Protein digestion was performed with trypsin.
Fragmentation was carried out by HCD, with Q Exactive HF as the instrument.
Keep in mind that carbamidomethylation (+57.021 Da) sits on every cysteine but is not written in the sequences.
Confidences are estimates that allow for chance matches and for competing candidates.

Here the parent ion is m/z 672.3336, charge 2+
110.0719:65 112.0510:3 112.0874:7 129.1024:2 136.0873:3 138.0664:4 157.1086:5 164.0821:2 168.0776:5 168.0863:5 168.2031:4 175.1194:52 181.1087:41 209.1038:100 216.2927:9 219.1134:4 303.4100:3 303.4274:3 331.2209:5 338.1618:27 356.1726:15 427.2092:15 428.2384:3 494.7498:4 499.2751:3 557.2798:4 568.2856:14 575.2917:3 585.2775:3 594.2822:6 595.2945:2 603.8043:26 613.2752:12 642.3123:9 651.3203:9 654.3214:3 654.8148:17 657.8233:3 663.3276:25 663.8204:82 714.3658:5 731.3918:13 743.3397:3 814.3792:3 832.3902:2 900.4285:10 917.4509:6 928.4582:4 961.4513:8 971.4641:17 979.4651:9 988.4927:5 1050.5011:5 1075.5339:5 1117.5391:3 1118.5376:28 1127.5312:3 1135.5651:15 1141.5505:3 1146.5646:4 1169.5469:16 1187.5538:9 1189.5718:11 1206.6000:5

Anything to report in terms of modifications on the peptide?
No, none.

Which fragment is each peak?
- 110.0719: Imm-H
- 112.0874: Imm-R-NH3
- 157.1086: y1-H2O
- 175.1194: y1
- 181.1087: a2
- 209.1038: b2
- 219.1134: int AF
- 331.2209: y2
- 338.1618: b3-H2O
- 356.1726: b3
- 427.2092: b4
- 428.2384: y3-NH3
- 494.7498: y9^2
- 499.2751: y4-NH3
- 568.2856: y10^2
- 585.2775: b11^2
- 595.2945: y11-NH3^2
- 603.8043: y11^2
- 613.2752: b6
- 663.3276: p-H2O^2
- 663.8204: p-NH3^2
- 714.3658: y6-NH3
- 731.3918: y6
- 900.4285: y8-NH3
- 917.4509: y8
- 971.4641: y9-NH3
- 988.4927: y9
- 1118.5376: y10-NH3
- 1135.5651: y10
- 1141.5505: a11
- 1169.5469: b11
- 1189.5718: y11-NH3
- 1206.6000: y11

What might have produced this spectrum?
HAFAGESQANRR (very high, 99%)

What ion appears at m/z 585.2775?
The ion b11^2 accounts for m/z 585.2775: the first 11 residues (HAFAGESQANR), charge 2+.

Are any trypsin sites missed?
1, on the C-terminal side of R11.

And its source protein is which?
Rubrerythrin (rbr, A0A0S4KSY1), residues 16 to 27.